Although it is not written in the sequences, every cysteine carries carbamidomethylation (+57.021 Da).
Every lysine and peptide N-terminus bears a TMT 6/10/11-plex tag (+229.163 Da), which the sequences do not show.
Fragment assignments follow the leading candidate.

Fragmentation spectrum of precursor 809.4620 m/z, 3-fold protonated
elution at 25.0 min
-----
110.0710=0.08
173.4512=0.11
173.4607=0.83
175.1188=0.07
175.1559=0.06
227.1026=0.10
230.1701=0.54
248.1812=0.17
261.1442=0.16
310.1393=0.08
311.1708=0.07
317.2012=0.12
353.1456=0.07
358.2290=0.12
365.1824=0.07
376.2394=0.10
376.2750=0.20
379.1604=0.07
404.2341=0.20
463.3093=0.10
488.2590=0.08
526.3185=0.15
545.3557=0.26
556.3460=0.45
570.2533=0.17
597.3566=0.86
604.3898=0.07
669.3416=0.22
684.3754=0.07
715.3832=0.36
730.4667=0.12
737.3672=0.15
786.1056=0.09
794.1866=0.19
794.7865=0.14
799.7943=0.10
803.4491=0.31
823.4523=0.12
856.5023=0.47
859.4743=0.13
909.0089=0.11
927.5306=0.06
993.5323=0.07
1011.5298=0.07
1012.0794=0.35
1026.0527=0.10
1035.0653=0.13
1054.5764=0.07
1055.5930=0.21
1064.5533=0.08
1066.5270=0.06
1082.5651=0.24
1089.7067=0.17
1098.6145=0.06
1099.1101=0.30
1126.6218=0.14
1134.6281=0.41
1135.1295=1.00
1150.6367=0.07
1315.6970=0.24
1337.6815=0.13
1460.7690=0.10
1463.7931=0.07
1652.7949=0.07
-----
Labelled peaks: 230.1701 whole tag | 856.5023 y11 2+ | 715.3832 b5 | 1012.0794 y14 2+ | 803.4491 parent-H2O 3+ | 545.3557 y5 2+ | 1055.5930 y15 2+ | 376.2750 y1 | 404.2341 b2 | 1089.7067 y5 | 1337.6815 b11 | 317.2012 b1 | 1026.0527 b15 2+ | 376.2394 a2 | 604.3898 y3 | 927.5306 b7
Top hit: SSPVDLVTATDQKVEK plus a sodium ion in place of a proton (+21.982 Da), site not determined - toss-up, 40%
Precursor neutral mass: 2425.364 Da

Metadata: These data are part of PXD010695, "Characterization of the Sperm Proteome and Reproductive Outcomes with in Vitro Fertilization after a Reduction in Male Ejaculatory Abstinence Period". Material from Homo sapiens was analysed. Experimental condition: material: sperm from semen; clinical group: normal. The protein sample was treated with trypsin for digestion. MS/MS on Orbitrap Fusion, fragmentation by HCD.